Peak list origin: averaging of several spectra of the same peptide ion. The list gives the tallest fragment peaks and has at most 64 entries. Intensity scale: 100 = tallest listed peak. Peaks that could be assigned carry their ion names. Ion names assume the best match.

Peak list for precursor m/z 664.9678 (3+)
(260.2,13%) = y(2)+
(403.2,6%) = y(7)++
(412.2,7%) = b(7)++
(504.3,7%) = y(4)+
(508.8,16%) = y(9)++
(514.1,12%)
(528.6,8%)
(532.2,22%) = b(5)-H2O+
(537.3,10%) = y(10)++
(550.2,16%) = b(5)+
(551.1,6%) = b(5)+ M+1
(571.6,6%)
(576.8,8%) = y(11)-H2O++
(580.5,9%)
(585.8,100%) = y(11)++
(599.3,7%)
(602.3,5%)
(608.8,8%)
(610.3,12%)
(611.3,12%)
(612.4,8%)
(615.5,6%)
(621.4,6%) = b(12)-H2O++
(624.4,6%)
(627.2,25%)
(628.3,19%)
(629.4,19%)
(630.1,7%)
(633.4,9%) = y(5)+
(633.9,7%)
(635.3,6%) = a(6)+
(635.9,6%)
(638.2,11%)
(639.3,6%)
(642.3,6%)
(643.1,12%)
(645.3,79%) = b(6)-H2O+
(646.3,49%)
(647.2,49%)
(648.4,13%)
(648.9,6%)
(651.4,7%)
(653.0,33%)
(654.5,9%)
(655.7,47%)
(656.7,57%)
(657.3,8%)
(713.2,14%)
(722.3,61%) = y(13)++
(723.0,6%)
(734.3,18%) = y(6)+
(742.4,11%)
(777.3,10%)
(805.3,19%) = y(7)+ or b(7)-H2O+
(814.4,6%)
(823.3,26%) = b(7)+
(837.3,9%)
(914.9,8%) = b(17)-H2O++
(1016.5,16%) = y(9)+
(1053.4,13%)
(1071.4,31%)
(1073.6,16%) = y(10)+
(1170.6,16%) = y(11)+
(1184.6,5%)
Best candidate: ESM(ox)SVIC(cam)PGPNATEEDIK (confidence 99%)
Modified residues: oxidation on M3 and carbamidomethylation on C7
Elemental formula: C81H133N21O33S2
Calculated monoisotopic mass: 1991.8816 Da
Explained intensity: 45%
Bond coverage: 9 of 17
Protein match: Pyrroline-5-carboxylate reductase (pro3, Q9P7Y7)
Location: 143-160
Taxon: Schizosaccharomyces pombe
Residues whose order the peaks leave open: E1-V5, I6-C7, P10-N11, E15-D16, I17-K18

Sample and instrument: Sample source (organism): Schizosaccharomyces pombe. Fragmentation | CID. Fragments were measured at unit resolution, so match them within 0.5 m/z.